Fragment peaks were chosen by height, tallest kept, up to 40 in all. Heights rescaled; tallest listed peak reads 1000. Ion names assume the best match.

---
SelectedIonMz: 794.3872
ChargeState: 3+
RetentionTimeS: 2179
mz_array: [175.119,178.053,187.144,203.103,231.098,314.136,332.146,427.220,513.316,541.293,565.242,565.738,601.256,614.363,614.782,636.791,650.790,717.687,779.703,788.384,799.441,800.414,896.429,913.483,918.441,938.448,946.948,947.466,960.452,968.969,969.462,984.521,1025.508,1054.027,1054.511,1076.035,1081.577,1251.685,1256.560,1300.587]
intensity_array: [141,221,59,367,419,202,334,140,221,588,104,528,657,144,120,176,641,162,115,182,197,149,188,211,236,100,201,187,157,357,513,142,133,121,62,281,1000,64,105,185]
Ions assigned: y(1) (175.119), a(2) (203.103), b(2) (231.098), b(3)-H2O (314.136), b(3) (332.146), b(4)-H2O (427.220), y(4) (513.316), y(10)^2 (541.293), y(5) (614.363), y(20)^3 (717.687), precursor-H2O^3 (788.384), y(7) (799.441), y(8) (913.483), y(17)^2 (918.441), y(18)^2 (968.969), y(18)^2 M+1 (969.462), y(9) (984.521), y(19)^2 (1025.508), y(20)^2 (1076.035), y(10) (1081.577), y(12) (1251.685), b(12) (1300.587)
Sequences that fit:
* TETITGFQVDAVPANGQTPIQR plus a potassium ion in place of a proton (+37.956 Da), site not determined	0.90
Protein's organism: Homo sapiens

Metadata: Species of origin: Homo sapiens. Enzymatic digestion was performed using trypsin. Peptides were fragmented with HCD.